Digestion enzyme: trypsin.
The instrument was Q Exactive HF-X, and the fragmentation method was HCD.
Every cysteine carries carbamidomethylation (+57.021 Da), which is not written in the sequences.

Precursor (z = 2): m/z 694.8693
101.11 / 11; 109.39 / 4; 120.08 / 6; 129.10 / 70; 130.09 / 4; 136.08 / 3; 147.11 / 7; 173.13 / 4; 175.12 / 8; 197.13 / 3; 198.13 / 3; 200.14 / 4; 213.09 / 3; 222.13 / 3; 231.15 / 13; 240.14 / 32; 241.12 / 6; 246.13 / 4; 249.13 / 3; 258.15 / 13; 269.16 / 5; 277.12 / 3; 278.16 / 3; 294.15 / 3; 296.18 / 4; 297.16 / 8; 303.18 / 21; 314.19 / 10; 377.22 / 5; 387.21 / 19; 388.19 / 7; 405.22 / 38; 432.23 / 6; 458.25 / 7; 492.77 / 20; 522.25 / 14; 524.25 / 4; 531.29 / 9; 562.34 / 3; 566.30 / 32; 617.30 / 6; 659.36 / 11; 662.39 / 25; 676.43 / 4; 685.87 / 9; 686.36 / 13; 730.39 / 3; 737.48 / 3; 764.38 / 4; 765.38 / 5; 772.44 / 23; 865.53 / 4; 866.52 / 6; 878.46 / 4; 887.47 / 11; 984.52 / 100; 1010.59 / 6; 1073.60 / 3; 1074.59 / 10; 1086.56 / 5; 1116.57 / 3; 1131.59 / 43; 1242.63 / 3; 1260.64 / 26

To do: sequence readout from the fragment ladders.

The precursor ion (m/z 694.8693, charge 2+) has a neutral mass of 1387.724 Da.

Beginning at water plus a proton (19.018), read the y ions from the C-terminus:
y1 175.12: +156.10 = R
y2 303.18: +128.06 = Q
y3 432.23: +129.05 = E
y4 531.29: +99.06 = V
y5 659.36: +128.07 = Q
y6 772.44: +113.08 = L/I
y7 887.47: +115.03 = D
y8 984.52: +97.05 = P
y9 1131.59: +147.07 = F
y10 1260.64: +129.05 = E
From: last y ion; to: whole peptide (MH+); difference: 128.09 = K

For the b series, read from the N-terminus and start from a proton (1.007):
b2 258.15: +257.14 = possibly E + K, or R + T
b3 405.22: +147.07 = F
b5 617.30: +212.08 = possibly D + P
b6 730.39: +113.09 = L/I
b 1086.56: +356.17 = an open gap
Mass difference, last b ion to MH+ minus H2O: 284.16 = possibly Q + R

The matching sequence is KEFPDLQVEQR, which has a calculated mass of 1387.710 Da. The masses do not tell L from I, so that choice is not read from the ladders.

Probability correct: 99%
Fragment assignments: y1 at 175.12 | y2 at 303.18 | y3 at 432.23 | y4 at 531.29 | y5 at 659.36 | y6 at 772.44 | y7 at 887.47 | y8 at 984.52 | y8²⁺ at 492.77 | y9 at 1131.59 | y9²⁺ at 566.30 | y10 at 1260.64 | b2 at 258.15 | b3 at 405.22 | b5 at 617.30 | b6 at 730.39 | b9 at 1086.56 | y10-H2O at 1242.63 | b2-H2O at 240.14 | b2-NH3 at 241.12 | b3-H2O at 387.21 | b3-NH3 at 388.19 | a1 at 101.11 | a3 at 377.22 | p-H2O²⁺ at 685.87 | p-NH3²⁺ at 686.36 | int. PD at 213.09 | int. EF-CO at 249.13 | int. EF at 277.12 | immonium F at 120.08
Probable second peptide in the scan: KANPVILEPMM(+15.99)K, charge 2, m/z 693.89; its peaks: y1 at 147.11 | b2 at 200.14 | y2 at 294.15 | b3 at 314.19 | y4 at 522.25 | y6 at 764.38 | b8 at 865.53